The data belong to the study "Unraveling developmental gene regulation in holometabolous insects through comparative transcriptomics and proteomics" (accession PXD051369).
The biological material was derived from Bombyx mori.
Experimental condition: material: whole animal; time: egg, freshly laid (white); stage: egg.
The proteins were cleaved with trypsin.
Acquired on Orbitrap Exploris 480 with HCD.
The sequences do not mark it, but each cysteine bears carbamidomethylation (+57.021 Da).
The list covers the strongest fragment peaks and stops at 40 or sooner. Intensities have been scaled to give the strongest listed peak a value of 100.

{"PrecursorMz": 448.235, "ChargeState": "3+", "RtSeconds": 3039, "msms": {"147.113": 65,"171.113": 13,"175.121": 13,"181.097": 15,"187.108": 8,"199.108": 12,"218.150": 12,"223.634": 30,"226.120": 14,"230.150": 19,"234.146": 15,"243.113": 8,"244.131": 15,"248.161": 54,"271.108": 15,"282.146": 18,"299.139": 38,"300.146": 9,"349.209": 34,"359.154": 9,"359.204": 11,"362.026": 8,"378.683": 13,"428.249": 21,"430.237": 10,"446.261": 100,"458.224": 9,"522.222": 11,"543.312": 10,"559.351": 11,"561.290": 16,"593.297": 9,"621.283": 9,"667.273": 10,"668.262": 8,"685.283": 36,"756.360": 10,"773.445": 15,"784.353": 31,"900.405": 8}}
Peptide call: YYDKDVLPTTK, confident
Modifications: none
Cleavages seen: 7 of 10
Stretches of unproven order: Y1-K4
Peak identities: 147.113 = y1, 248.161 = y2, 349.209 = y3, 446.261 = y4, 223.634 = y4 2+, 559.351 = y5, 773.445 = y7, 685.283 = b5, 784.353 = b6, 230.150 = y2-H2O, 428.249 = y4-H2O, 667.273 = b5-H2O, 668.262 = b5-NH3, 299.139 = a2, 756.360 = a6, 171.113 = int. PT-CO, 181.097 = int. PT-H2O, 199.108 = int. PT, 244.131 = int. DK, 359.154 = int. DKD, 458.224 = int. DKDV, 522.222 = int. YDKD